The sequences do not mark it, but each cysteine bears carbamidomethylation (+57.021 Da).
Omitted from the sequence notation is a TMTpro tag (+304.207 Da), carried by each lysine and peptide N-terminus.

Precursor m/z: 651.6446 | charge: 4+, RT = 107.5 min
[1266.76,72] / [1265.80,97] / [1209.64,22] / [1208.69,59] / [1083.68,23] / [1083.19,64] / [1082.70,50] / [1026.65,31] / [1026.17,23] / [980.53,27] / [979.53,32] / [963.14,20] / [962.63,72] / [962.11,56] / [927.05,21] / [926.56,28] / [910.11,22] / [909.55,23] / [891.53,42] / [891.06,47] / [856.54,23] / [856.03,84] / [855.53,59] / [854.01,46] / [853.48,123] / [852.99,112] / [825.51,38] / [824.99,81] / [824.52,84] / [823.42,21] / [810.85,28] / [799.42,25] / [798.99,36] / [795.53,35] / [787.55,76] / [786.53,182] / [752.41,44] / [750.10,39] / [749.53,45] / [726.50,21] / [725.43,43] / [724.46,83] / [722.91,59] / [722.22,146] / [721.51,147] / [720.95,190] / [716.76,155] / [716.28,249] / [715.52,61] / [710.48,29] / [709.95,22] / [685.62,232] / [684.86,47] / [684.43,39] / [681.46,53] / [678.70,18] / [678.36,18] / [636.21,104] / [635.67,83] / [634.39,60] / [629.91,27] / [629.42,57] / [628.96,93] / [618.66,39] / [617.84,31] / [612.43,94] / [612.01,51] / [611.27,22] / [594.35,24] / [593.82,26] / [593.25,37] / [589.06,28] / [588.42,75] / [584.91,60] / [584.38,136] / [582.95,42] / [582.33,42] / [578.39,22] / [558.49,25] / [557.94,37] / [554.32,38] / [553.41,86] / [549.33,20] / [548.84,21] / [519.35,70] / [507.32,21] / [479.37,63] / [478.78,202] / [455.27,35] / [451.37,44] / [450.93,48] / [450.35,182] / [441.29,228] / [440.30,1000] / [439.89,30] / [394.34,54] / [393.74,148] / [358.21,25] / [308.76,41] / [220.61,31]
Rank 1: TLPVAIGGTAALAGVLAAAQLPPAR (prob. 0.99)
Monoisotopic mass: 2602.5495 Da | Precursor mass error: -0.1 ppm | Share of listed intensity explained: 39% | Protein: Putative membrane protein (KY5_7092c, A0A291QJW4) | Protein positions: 274-298 | Species: Streptomyces formicae | Precursor neutral mass: 2602.549 Da
Labelled peaks: 440.30 is y4+ | 553.41 is y5+ | 681.46 is y6+ | 752.41 is y7+ | 823.42 is y8+ | 824.52 is y18++ | 853.48 is y19++ | 519.35 is b2+ | 715.52 is b4+ | 786.53 is b5+ | 450.35 is b6++ | 628.96 is b11++ | 685.62 is b12++ | 720.95 is b13++ | 588.42 is a3+ | 441.29 is y4+ isotope | 554.32 is y5+ isotope | 787.55 is b5+ isotope

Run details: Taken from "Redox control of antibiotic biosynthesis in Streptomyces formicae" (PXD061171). The sample was obtained from Streptomyces formicae. Sample details: material: whole-cell biomass; medium: SFM agar; time: 5 days growth. Proteins were proteolysed with trypsin. Run on Orbitrap Eclipse, fragmented with CID. Fragment tolerance: 0.5 m/z.